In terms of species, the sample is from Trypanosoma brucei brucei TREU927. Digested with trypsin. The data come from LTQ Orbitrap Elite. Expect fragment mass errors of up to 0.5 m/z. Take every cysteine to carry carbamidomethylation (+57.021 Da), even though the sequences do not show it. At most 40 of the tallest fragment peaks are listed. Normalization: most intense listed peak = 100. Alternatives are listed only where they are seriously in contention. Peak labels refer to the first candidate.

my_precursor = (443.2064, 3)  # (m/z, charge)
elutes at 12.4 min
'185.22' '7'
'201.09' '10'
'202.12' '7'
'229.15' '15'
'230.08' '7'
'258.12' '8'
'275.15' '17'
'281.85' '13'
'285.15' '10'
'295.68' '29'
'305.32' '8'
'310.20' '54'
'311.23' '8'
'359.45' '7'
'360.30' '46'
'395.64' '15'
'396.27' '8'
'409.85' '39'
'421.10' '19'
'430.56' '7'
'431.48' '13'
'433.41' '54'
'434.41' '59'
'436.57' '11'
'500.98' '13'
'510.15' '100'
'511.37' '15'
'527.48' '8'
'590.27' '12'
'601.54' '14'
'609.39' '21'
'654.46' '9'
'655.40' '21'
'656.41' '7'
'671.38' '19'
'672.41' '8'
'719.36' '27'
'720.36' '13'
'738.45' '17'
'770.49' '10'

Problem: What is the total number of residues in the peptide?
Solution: Number of residues: 10.

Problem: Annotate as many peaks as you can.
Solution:
- 258.12: b2-NH3
- 275.15: b2
- 295.68: b4++
- 305.32: y5++
- 310.20: y2
- 360.30: b5++
- 409.85: b6++
- 434.41: y7++
- 500.98: b8-H2O++
- 510.15: y4 or b8++
- 527.48: y8++
- 590.27: b4
- 609.39: y5
- 719.36: b5
- 720.36: b5 iso1
- 738.45: y6

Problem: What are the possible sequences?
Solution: HHWEEVAEYK
Estimated probability: 99%
Close rivals: none